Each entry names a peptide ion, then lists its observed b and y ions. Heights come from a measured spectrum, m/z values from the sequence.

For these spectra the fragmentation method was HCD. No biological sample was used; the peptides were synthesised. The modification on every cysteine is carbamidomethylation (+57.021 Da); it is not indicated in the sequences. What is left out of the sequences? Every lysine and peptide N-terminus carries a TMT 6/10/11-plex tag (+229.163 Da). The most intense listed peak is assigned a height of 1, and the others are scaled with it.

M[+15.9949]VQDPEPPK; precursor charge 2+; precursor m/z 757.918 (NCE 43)
376.276;0.980 [y1]
377.206;0.180 [b1]
473.328;0.520 [y2]
476.274;0.020 [b2]
570.381;1.000 [y3]
604.333;0.020 [b3]
699.424;0.020 [y4]
719.360;0.030 [b4]
796.477;0.140 [y5]

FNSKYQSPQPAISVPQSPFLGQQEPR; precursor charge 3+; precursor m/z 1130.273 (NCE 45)
175.119;0.330 [y1]
272.172;1.000 [y2]
377.239;0.220 [b1]
401.214;0.050 [y3]
468.289;0.160 [b4 2+]
491.282;0.190 [b2]
529.273;0.130 [y4]
549.821;0.220 [b5 2+]
578.314;0.160 [b3]
613.850;0.530 [b6 2+]
657.366;0.440 [b7 2+]
705.893;0.090 [b8 2+]
769.922;0.380 [b9 2+]
818.448;0.030 [b10 2+]
827.437;0.120 [y7]
853.967;0.060 [b11 2+]
910.509;0.020 [b12 2+]
935.571;0.240 [b4]
974.505;0.070 [y8]
1071.558;0.350 [y9]
1098.635;0.160 [b5]
1158.590;0.190 [y10]
1226.693;0.210 [b6]
1313.725;0.080 [b7]
1383.702;0.350 [y12]
1482.770;0.030 [y13]
1569.802;0.030 [y14]

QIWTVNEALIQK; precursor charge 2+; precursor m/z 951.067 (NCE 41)
358.229;1.000 [b1]
376.276;0.250 [y1]
471.313;0.470 [b2]
504.334;0.260 [y2]
617.418;0.170 [y3]
657.392;0.240 [b3]
730.502;0.080 [y4]
758.440;0.230 [b4]
801.540;0.070 [y5]
857.508;0.090 [b5]
930.582;0.030 [y6]
971.551;0.080 [b6]
1044.625;0.050 [y7]
1100.594;0.100 [b7]
1143.693;0.030 [y8]
1171.631;0.080 [b8]
1244.741;0.020 [y9]
1284.715;0.020 [b9]
1430.820;0.010 [y10]

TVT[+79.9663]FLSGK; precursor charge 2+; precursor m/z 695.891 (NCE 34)
331.218;0.670 [b1]
376.276;0.770 [y1]
430.286;0.710 [b2]
433.297;0.430 [y2]
520.329;0.840 [y3]
611.300;0.060 [b3]
633.413;0.600 [y4]
780.482;1.000 [y5]
871.453;0.080 [b5]

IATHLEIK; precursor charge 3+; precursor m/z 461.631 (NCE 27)
326.703;1.000 [b4 2+]
366.247;0.045 [y4 2+]
376.276;0.386 [y1]
383.245;0.318 [b5 2+]
414.291;0.023 [b2]
434.776;0.068 [y5 2+]
447.766;0.614 [b6 2+]
485.300;0.023 [y6 2+]
489.360;0.545 [y2]
504.308;0.091 [b7 2+]
515.339;0.273 [b3]
618.402;0.659 [y3]
652.398;0.318 [b4]
731.486;0.250 [y4]

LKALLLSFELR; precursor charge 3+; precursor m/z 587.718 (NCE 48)
175.119;0.960 [y1]
288.203;0.970 [y2]
343.254;0.440 [b1]
350.760;0.400 [b2 2+]
386.278;0.620 [b3 2+]
417.246;0.050 [y3]
442.820;1.000 [b4 2+]
499.362;0.820 [b5 2+]
555.904;0.400 [b6 2+]
564.314;0.060 [y4]
599.420;0.290 [b7 2+]
651.346;0.180 [y5]
700.512;0.110 [b2]
709.950;0.030 [y10 2+]
737.476;0.030 [b9 2+]
764.430;0.180 [y6]
771.549;0.070 [b3]
877.514;0.120 [y7]
884.633;0.090 [b4]
990.598;0.050 [y8]
997.717;0.050 [b5]
1061.635;0.100 [y9]

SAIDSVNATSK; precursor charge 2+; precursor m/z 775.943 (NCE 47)
317.202;0.980 [b1]
376.276;0.310 [y1]
388.239;1.000 [b2]
463.308;0.290 [y2]
501.323;0.270 [b3]
564.355;0.160 [y3]
616.350;0.920 [b4]
635.393;0.110 [y4]
703.382;0.340 [b5]
749.435;0.100 [y5]
802.451;0.080 [b6]
848.504;0.020 [y6]
916.494;0.120 [b7]
935.536;0.030 [y7]
987.531;0.030 [b8]
1050.563;0.020 [y8]